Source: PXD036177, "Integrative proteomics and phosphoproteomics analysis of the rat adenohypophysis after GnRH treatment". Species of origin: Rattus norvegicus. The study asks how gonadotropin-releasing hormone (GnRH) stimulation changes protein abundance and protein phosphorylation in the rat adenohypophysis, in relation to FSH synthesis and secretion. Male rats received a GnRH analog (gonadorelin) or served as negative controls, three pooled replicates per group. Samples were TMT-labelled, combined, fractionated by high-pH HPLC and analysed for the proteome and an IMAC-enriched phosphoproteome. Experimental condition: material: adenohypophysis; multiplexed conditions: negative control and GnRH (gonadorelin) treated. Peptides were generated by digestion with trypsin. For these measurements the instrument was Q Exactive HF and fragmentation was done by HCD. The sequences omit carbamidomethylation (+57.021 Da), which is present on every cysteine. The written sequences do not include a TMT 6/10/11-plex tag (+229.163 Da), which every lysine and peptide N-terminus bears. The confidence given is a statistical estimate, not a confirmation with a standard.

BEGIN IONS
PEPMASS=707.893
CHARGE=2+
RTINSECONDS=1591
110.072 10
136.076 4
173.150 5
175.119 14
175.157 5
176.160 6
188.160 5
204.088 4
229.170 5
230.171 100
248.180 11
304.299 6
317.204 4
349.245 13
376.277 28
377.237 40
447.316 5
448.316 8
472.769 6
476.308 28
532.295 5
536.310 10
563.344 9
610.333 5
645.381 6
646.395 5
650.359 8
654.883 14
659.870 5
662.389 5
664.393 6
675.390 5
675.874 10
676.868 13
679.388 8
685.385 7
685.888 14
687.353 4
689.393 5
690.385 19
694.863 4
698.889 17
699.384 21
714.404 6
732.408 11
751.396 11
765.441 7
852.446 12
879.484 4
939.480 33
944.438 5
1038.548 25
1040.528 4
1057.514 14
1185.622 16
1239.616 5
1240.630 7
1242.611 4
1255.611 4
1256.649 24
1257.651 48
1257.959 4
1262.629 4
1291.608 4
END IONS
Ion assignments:
376.28: y1 +K
536.31: y2 +C
650.36: y3 +N
751.40: y4 +T
852.45: y5 +T
939.48: y6 +S
1038.55: y7 +V
377.24: b1 +F
476.31: b2 +V
563.34: b3 +S
664.39: b4 +T
765.44: b5 +T
879.48: b6 +N
349.25: a1
448.32: a2
698.89: p-H2O++
699.38: p-NH3++
230.17: cleaved tag
Proposed sequence: FVSTTNCK
Match confidence: 0.99
Chemical formula: C56[13C]8H105N13[15N]2O18S
Theoretical neutral mass: 1413.7692 Da
Backbone bonds with an ion: 7 of 7
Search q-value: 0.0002
Order taken from the database: none